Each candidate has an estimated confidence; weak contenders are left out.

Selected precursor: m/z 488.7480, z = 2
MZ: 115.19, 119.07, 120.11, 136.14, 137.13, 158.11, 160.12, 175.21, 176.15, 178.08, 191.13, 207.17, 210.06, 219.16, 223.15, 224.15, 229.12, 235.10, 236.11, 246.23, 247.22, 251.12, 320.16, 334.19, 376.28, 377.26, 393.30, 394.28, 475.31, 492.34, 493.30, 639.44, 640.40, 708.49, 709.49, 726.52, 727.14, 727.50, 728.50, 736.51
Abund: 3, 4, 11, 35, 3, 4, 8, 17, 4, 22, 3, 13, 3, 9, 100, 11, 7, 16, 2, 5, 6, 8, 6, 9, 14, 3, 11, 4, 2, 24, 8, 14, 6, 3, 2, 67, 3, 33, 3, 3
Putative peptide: SYSFVFAR
Conf.: 0.99
Competing matches: n/a
Modifications: none
Chemical formula: C47H65N11O12
Precursor mass error: +0.0 ppm
Measured neutral mass: 975.481 Da
Specificity: one end was not made by the enzyme
Peak labels:
y1: 175.21
y2: 246.23
y3: 393.30
y4: 492.34
y5: 639.44
y6: 726.52
b2: 251.12
y1-NH3: 158.11
y2-NH3: 229.12
y3-NH3: 376.28
y4-NH3: 475.31
y6-H2O: 708.49
b3-H2O: 320.16
a2: 223.15
imm F: 120.11
imm Y: 136.14
y3-NH3 isotope: 377.26
y3 isotope: 394.28
y4 isotope: 493.30
y5 isotope: 640.40

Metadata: Digested with trypsin. Peptides were fragmented with HCD. The fragment scans are low resolution (about ±0.5 m/z).